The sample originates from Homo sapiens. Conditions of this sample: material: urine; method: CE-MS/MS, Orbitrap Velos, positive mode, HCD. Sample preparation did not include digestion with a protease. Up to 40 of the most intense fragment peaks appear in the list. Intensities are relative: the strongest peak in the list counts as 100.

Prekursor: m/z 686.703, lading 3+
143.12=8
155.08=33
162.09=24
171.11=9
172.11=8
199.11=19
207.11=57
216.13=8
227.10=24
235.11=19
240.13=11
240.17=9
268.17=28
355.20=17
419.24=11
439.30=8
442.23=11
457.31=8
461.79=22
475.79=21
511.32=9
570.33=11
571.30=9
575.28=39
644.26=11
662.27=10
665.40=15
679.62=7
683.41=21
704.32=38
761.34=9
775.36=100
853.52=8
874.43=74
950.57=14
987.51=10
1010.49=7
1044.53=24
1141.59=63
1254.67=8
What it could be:
#1 FSPEKSKLPGIVAEGRDDL (99%)
PTMs: none
Share of listed intensity explained: 76%
From protein: Antithrombin-III (SERPINC1, P01008)
Position in protein: 376-394
Species: Homo sapiens
Peak assignments: 775.36 y7 | 874.43 y8 | 1141.59 y11 | 207.11 a2 | 575.28 y5 | 704.32 y6 | 155.08 int PG | 268.17 int LPG | 227.10 int PE | 1044.53 y10 | 683.41 int PEKSKL | 199.11 int PE-CO | 235.11 b2 | 355.20 int PEK | 442.23 int SPEK | 570.33 int PEKSK | 987.51 y9 | 571.30 y11^2 | 171.11 int GI | 1254.67 y12 | 457.31 int KSKL | 143.12 int GI-CO | 216.13 int KS